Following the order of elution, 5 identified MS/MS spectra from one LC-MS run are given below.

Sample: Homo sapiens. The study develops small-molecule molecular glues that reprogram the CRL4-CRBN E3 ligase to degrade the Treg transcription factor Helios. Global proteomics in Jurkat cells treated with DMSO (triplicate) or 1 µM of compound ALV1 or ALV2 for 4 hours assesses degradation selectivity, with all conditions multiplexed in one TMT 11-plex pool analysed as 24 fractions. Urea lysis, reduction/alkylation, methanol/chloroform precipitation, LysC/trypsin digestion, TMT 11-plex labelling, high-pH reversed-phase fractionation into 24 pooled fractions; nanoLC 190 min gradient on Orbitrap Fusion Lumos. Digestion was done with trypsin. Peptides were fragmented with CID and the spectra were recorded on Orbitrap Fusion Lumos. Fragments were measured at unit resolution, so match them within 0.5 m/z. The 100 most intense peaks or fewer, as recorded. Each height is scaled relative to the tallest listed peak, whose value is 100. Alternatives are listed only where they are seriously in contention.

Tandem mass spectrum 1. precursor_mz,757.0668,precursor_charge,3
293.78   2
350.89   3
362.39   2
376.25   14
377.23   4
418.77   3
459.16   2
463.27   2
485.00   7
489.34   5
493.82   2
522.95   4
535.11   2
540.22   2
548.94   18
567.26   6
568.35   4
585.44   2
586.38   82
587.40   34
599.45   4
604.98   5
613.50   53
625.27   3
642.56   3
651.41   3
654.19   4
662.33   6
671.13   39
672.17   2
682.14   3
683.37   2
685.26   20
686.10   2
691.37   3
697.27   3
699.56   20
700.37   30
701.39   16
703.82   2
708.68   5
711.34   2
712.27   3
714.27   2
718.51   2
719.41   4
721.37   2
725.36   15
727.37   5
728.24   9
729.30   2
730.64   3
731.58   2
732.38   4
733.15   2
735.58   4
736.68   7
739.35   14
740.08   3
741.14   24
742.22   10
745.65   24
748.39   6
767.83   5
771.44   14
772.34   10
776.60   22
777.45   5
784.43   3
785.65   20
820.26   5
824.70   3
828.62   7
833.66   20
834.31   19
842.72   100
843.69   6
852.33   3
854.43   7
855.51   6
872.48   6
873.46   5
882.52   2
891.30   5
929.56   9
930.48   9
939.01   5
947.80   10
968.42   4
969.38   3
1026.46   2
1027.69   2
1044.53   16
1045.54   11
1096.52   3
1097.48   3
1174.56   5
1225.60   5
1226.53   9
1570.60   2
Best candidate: (+229.16)-AEHSSINQEN(+0.98)GTANPIK(+229.16) (98%)
Molecular formula: C90[13C]8H159N25[15N]2O34 | Theoretical neutral mass: 2268.1752 Da | Intensity explained: 56% | Species: Homo sapiens
Fragment annotation:
ion	m/z
y1	376.25
y1+i	377.23
y2	489.34
b8^2	548.94
b3	567.26
y3	586.38
b9^2	613.50
b10^2	671.13
b11^2 or y11-H2O^2	699.56
y4	700.37
y4+i	701.39
y5	771.44
b13-H2O^2	776.60
b13^2	785.65
b14-H2O^2 or b14-NH3^2	833.66
b14^2	842.72
y6	872.48
y6+i	873.46
y7	929.56
b16^2	947.80
b7	968.42
b7+i	969.38
y8	1044.53
y8+i	1045.54
b8	1096.52
b9	1225.60

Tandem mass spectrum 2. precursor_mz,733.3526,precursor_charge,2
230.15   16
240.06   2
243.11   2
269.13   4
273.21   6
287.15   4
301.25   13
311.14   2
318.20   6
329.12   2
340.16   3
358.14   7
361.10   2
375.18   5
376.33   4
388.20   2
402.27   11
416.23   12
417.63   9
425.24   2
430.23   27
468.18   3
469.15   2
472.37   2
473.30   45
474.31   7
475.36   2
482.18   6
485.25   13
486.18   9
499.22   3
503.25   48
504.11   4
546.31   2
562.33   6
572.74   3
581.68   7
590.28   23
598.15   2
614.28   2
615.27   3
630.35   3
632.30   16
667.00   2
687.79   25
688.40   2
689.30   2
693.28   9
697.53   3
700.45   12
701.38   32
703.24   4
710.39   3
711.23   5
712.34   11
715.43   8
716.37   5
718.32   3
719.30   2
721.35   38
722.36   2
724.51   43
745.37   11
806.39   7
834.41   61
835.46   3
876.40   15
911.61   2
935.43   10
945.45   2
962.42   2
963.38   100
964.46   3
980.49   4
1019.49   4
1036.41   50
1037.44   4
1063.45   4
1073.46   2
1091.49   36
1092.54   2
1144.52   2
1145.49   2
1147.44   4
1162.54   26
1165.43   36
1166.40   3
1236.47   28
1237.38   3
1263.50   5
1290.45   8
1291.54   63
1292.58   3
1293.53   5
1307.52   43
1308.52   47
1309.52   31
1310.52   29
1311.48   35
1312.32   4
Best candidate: (+229.16)-AEC(+57.02)MLQ(+0.98)QAER (99%)
Molecular formula: C56[13C]4H101N16[15N]O21S2 | Theoretical neutral mass: 1464.6904 Da | Intensity explained: 58% | Species: Homo sapiens
Fragment annotation:
ion	m/z
a1	273.21
y2-NH3	287.15
b1	301.25
y3-NH3	358.14
y3	375.18
a2	402.27
b2	430.23
y4-H2O	485.25
y4	503.25
y4+i	504.11
a3	562.33
b3	590.28
y5-H2O	614.28
y5-NH3	615.27
y5	632.30
a4	693.28
b4-H2O	703.24
b4	721.35
b4+i	722.36
precursor-H2O^2	724.51
y6	745.37
a5	806.39
b5	834.41
b5+i	835.46
y7	876.40
a6	935.43
b6-H2O	945.45
b6	963.38
b6+i	964.46
y8-NH3	1019.49
y8	1036.41
y8+i	1037.44
a7	1063.45
b7-H2O	1073.46
b7	1091.49
b7+i	1092.54
b8-H2O	1144.52
y9-H2O	1147.44
b8	1162.54
y9	1165.43
y9+i	1166.40
b9	1291.54
b9+i	1292.58

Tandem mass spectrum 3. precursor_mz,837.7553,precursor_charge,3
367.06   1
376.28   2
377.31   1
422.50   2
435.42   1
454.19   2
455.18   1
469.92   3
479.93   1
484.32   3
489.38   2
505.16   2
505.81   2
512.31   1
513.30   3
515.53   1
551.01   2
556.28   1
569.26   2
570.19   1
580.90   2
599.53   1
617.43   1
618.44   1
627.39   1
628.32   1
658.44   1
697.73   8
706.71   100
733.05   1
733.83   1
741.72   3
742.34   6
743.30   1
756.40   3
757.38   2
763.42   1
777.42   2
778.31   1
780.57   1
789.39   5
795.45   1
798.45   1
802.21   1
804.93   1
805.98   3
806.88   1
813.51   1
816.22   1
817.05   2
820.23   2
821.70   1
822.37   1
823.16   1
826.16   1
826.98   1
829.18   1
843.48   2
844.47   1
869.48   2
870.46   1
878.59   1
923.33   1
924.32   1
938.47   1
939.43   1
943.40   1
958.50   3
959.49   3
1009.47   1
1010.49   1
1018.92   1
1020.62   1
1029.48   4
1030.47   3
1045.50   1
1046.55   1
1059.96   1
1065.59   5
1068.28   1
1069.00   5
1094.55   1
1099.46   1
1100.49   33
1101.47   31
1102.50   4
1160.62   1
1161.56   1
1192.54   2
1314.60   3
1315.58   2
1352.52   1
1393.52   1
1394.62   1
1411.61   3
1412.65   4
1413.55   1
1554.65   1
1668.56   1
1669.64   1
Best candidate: (+229.16)-YYAELC(+57.02)APPGN(+0.98)SDPEQLK(+229.16) (95%)
Molecular formula: C106[13C]8H173N23[15N]2O36S | Theoretical neutral mass: 2510.2405 Da | Intensity explained: 56% | Species: Homo sapiens
Fragment annotation:
ion	m/z
y1	376.28
y1+i	377.31
y5^2	422.50
y11-NH3^2 or y11-H2O^2	697.73
y11^2	706.71
y12^2	742.34
b4	756.40
b4+i	757.38
b12^2	777.42
y5	843.48
y5+i	844.47
b5	869.48
b5+i	870.46
y6	958.50
b6	1029.48
b7	1100.49
y10	1314.60
y10+i	1315.58
y11	1411.61

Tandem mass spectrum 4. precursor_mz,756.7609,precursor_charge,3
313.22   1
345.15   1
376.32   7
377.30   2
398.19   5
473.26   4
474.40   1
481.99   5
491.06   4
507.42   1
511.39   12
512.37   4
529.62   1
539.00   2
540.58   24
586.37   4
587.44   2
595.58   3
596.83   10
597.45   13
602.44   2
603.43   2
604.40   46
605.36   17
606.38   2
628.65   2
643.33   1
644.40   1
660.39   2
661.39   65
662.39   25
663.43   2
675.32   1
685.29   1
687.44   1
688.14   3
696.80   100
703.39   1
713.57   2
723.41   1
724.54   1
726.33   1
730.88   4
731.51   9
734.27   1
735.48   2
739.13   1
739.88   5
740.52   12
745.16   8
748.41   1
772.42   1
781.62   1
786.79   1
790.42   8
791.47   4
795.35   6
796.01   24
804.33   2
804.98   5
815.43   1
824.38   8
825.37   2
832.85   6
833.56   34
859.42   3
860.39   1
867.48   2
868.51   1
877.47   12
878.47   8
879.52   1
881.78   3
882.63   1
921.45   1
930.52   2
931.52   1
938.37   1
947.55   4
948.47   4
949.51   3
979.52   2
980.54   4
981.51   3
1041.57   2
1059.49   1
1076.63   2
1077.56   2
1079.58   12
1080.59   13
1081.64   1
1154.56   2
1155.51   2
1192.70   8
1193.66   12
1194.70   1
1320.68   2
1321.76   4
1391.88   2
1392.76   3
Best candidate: (+229.16)-PALPDGSLVIQASEGPMK(+229.16) (99%)
Molecular formula: C95[13C]8H172N22[15N]2O30S | Theoretical neutral mass: 2267.2601 Da | Intensity explained: 61% | Species: Homo sapiens
Fragment annotation:
ion	m/z
y1	376.32
y1+i	377.30
b2	398.19
b3	511.39
b3+i	512.37
b9^2	540.58
y9^2	595.58
b10^2	596.83
y3	604.40
y3+i	605.36
y4	661.39
y4+i	662.39
b12^2	696.80
b13-H2O^2	730.88
b13^2	739.88
y12^2	745.16
y5	790.42
y5+i	791.47
y6-H2O	859.42
y6-H2O+i	860.39
y6	877.47
y6+i	878.47
b8	980.54
b8+i	981.51
b9	1079.58
b10	1192.70

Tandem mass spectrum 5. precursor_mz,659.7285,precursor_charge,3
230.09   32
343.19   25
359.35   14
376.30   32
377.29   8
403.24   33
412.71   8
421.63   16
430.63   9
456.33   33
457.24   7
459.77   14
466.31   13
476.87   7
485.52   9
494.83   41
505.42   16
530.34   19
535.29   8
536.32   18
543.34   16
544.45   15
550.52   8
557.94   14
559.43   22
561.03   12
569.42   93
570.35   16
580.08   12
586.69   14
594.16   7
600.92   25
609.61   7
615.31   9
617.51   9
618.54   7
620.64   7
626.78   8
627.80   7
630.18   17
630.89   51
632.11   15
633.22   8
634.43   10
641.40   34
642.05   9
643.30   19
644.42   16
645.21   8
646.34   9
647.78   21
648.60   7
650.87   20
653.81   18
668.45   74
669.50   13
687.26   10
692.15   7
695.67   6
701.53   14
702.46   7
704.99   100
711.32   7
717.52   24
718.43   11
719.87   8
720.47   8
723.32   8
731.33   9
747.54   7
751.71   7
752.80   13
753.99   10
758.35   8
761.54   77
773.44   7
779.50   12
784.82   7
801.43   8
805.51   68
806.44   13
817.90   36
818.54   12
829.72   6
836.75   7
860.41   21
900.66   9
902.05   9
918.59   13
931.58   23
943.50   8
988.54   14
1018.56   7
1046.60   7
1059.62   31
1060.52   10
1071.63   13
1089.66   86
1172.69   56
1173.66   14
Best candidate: (+229.16)-SLLSTEAGALHVLLPAR (99%)
Molecular formula: C86[13C]4H154N23[15N]O25 | Theoretical neutral mass: 1976.1622 Da | Intensity explained: 49% | Species: Homo sapiens
Fragment annotation:
ion	m/z
y3	343.19
y7^2	403.24
y4	456.33
y4+i	457.24
y8^2	459.77
b8^2	494.83
b9^2	530.34
b3	543.34
y11^2	559.43
y5	569.42
y5+i	570.35
b11-H2O^2	646.34
precursor-H2O^3	653.81
y6	668.45
y6+i	669.50
b12^2	704.99
b13^2	761.54
y7	805.51
y7+i	806.44
b14^2	817.90
b16^2	902.05
y8	918.59
b7	931.58
b8	988.54
y10	1046.60
b9	1059.62
b9+i	1060.52
b10	1172.69
b10+i	1173.66